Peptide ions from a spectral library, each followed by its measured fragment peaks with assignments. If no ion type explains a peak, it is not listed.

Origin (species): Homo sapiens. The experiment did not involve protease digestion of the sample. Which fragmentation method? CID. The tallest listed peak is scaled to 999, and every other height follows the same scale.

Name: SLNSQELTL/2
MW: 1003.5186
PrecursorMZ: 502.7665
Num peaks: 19
173.128 313 a2
201.123 227 b2
215.139 272 y2-18
233.149 681 y2
346.233 409 y3
475.276 837 y4
512.247 199 b5-18
530.257 651 b5
603.334 119 y5
659.299 643 b6
672.351 107 y6-18
690.366 176 y6
754.372 228 b7-18
755.357 304 b7-17
772.383 830 b7
786.399 571 y7-18
855.421 315 b8-18
856.408 460 b8-17
873.431 999 b8
Conf.: 0.99

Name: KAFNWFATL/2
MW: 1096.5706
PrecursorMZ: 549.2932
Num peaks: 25
215.139 45 y2-18
233.149 444 y2
286.175 240 y3-18
304.186 50 y3
347.207 114 b3
433.245 210 y4-18
444.224 123 b4-17
451.254 252 y4
461.248 103 b4
474.740 145 b8-18(2+)
475.232 274 b8-17(2+)
483.744 522 b8(2+)
519.233 45 int AFNW
619.323 39 y5-18
630.304 41 b5-17
637.334 142 y5
647.329 454 b5
733.365 34 y6-18
751.375 43 y6
777.368 36 b6-17
794.397 467 b6
865.433 999 b7
880.432 41 y7-18
951.471 52 y8-18
966.480 945 b8
Conf.: 0.99

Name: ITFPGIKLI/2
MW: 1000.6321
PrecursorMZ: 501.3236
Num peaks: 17
187.144 34 a2
197.129 27 b2-18
215.138 107 b2
245.185 26 y2
344.196 516 b3-18
362.206 21 b3
373.280 110 y3
394.256 493 y7(2+)
435.775 74 b8(2+)
543.383 28 y5
611.352 24 b6-18
629.364 167 b6
640.438 999 y6
757.458 38 b7
787.506 505 y7
870.547 180 b8
888.554 36 y8
Conf.: 0.99